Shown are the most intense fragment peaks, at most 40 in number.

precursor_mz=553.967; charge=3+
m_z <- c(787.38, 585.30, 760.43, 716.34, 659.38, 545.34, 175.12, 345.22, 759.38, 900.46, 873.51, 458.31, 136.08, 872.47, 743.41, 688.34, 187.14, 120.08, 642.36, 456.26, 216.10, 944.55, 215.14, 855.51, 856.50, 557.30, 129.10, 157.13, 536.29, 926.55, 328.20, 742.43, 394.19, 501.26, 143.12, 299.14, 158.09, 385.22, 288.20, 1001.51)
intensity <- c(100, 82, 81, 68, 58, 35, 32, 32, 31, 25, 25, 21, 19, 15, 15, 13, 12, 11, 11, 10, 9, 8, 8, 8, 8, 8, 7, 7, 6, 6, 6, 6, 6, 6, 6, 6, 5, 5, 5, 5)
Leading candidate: RVEAEMALTNSLGIR
How sure: 99%
Alternatives: nothing close
Mods: none | Formula: C69H122N22O23S | Calculated monoisotopic mass: 1658.8774 Da | Share of listed intensity explained: 94% | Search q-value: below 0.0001 | Protein match: 5'-nucleotidase family protein (MXAN_2661, Q1D8Z3) | Neutral mass: 1658.879 Da | Order taken from the database: R1-E3
Marked peaks:
- b7, 787.38
- b5, 585.30
- y7, 760.43
- b6, 716.34
- y6, 659.38
- y5, 545.34
- y1, 175.12
- y3, 345.22
- a7, 759.38
- b8, 900.46
- y8, 873.51
- y4, 458.31
- a8, 872.47
- y7-NH3, 743.41
- a6, 688.34
- internal-LT-CO, 187.14
- b2-NH3++, 120.08
- y6-NH3, 642.36
- b4, 456.26
- internal-TN, 216.10
- y9, 944.55
- internal-LT, 215.14
- y8-H2O, 855.51
- y8-NH3, 856.50
- a5, 557.30
- y9-H2O, 926.55
- y3-NH3, 328.20
- y7-H2O, 742.43
- b7++, 394.19
- b9++, 501.26
- y1-NH3, 158.09
- b3, 385.22
- y2, 288.20
- b9, 1001.51

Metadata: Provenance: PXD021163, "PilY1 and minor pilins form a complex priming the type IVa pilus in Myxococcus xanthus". The specimen is from Myxococcus xanthus DK 1622. Proteins were digested with trypsin. Tandem mass spectra were obtained on Q Exactive.